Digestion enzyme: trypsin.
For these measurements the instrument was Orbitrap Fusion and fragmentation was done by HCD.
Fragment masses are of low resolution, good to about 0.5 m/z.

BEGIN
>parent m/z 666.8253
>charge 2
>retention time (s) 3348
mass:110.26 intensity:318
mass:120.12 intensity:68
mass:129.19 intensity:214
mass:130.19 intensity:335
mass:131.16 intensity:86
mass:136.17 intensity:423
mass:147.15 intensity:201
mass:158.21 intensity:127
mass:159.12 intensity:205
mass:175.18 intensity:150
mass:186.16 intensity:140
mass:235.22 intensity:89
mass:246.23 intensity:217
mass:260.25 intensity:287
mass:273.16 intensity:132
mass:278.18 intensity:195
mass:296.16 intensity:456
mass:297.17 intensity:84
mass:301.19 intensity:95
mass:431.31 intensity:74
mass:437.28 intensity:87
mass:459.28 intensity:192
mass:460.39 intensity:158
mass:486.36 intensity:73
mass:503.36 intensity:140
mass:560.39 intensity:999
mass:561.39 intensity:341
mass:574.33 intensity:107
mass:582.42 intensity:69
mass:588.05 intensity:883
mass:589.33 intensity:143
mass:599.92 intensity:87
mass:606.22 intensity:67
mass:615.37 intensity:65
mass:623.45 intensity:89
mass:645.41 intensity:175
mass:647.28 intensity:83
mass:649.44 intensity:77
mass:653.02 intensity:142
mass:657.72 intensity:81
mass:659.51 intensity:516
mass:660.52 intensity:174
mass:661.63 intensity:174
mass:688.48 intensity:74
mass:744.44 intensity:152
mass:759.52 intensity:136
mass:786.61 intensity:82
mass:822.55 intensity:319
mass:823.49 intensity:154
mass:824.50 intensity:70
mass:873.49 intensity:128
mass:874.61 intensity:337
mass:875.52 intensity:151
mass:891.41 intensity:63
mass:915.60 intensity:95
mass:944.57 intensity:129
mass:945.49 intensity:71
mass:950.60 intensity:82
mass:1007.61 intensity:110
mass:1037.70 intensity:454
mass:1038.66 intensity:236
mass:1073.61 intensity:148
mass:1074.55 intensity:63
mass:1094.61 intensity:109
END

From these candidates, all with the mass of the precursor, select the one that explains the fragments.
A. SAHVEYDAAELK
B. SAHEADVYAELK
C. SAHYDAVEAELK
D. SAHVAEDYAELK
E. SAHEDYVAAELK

The answer is C. b and y ions with a match: 12 for A, 12 for B, 20 for C, 12 for D and 12 for E.

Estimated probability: 99%
Peaks accounted for: 147.15 -> y1; 260.25 -> y2; 460.39 -> y4; 589.33 -> y5; 688.48 -> y6; 759.52 -> y7; 874.61 -> y8; 1037.70 -> y9; 588.05 -> y10++; 623.45 -> y11++; 159.12 -> b2; 296.16 -> b3; 459.28 -> b4; 574.33 -> b5; 645.41 -> b6; 744.44 -> b7; 873.49 -> b8; 944.57 -> b9; 1073.61 -> b10; 129.19 -> y1-H2O; 130.19 -> y1-NH3; 278.18 -> b3-H2O; 431.31 -> a4; 110.26 -> immonium H; 136.17 -> immonium Y; 875.52 -> y8 M+1; 945.49 -> b9 M+1; 1038.66 -> y9 M+1; 1074.55 -> b10 M+1